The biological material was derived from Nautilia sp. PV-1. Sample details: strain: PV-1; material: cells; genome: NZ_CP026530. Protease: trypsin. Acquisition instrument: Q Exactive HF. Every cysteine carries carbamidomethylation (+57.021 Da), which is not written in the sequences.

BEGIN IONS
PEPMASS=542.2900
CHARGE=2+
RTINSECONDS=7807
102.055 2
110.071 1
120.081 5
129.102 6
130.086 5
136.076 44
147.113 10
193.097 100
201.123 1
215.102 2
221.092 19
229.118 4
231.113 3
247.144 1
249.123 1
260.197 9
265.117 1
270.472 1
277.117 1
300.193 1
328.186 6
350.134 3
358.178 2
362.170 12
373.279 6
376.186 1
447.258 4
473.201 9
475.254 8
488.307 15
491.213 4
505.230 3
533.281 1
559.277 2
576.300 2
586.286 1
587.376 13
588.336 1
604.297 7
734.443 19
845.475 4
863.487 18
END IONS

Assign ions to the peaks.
{"Imm-E": 102.055, "Imm-F": 120.081, "y1-H2O+": 129.102, "y1-NH3+": 130.086, "Imm-Y": 136.076, "y1+": 147.113, "a2+": 193.097, "int. DL-CO": 201.123, "int. VD": 215.102, "b2+": 221.092, "int. DL": 229.118, "int. FV": 247.144, "int. EF-CO": 249.123, "y2+": 260.197, "int. EF": 277.117, "int. VDL": 328.186, "b3+": 350.134, "int. EFV-H2O": 358.178, "int. FVD": 362.170, "y3+": 373.279, "int. EFV": 376.186, "int. FVDL": 475.254, "y4+": 488.307, "int. EFVD": 491.213, "p-H2O++": 533.281, "y5+": 587.376, "y6+": 734.443, "y7-H2O+": 845.475, "y7+": 863.487}

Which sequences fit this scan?
GYEFVDLIK
Assignment confidence: 99%

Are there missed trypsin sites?
None present.